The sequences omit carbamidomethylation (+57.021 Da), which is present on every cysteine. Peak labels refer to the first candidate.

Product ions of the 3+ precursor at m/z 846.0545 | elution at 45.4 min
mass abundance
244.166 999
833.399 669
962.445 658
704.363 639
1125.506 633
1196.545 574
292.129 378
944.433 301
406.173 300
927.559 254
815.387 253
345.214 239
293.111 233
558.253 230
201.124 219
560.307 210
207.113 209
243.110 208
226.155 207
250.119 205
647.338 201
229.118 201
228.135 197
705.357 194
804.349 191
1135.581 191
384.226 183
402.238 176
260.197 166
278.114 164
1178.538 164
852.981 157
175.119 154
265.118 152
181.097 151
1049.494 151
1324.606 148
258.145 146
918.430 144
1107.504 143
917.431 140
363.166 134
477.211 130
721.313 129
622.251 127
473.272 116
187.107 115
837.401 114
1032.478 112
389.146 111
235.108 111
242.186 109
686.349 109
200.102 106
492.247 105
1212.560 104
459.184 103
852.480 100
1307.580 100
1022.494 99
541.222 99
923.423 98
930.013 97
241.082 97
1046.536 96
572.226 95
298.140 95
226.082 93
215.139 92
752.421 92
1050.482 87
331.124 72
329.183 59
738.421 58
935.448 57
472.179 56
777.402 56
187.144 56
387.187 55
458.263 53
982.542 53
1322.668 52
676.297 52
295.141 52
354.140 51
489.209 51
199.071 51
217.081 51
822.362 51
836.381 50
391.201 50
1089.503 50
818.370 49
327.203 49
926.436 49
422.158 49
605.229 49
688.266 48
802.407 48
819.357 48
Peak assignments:
244.166	y2 +PK
345.214	y3 +T
402.238	y4 +G
473.272	y5 +A
560.307	y6 +S
647.338	y7 +S
704.363	y8 +G
833.399	y9 +E
962.445	y10 +E
1125.506	y11 +Y
1196.545	y12 +A
1324.606	y13 +Q
187.107	b2 +VS
558.253	b5 +ENQ
721.313	b6 +Y
822.362	b7 +T
935.448	b8 +I
1049.494	b9 +N
1212.560	b10 +Y
226.155	y2-18
327.203	y3-18
384.226	y4-18
228.135	y5-18^2
686.349	y8-18
815.387	y9-18
944.433	y10-18
1107.504	y11-18
1178.538	y12-18
1307.580	y13-17
298.140	b3-18
541.222	b5-17
804.349	b7-18
917.431	b8-18
918.430	b8-17
187.144	internal TI-28
199.071	internal SE-18
200.102	internal QA
207.113	internal AY-28
215.139	internal TI
217.081	internal SE
235.108	internal AY
243.110	internal NQ
250.119	internal NY-28
265.118	internal YT
278.114	internal NY
292.129	internal QY
329.183	internal TIN
331.124	internal SEN
363.166	internal YQA
391.201	internal INY
406.173	internal NQY
422.158	internal YEE
459.184	internal SENQ
477.211	internal NYQA
492.247	internal YTIN
Candidates: {"VSENQYTINYQAYEEGSSAGTPK": 0.99}
Chemical formula: C109H162N28O42 | Calculated monoisotopic mass: 2535.1401 Da | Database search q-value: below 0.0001 | From protein: Geranylgeranyl diphosphate reductase, chloroplastic (PTTT1_LOCUS1495, A0A8J9T4A5) | Position in protein: 65-87 | Species: Phaeodactylum tricornutum | Residues whose order the peaks leave open: V1-S2, E3-Q5, P22-K23

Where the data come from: Sample: Phaeodactylum tricornutum. Experimental condition: material: cells. The protease here was trypsin. The spectra were recorded on Q Exactive Plus.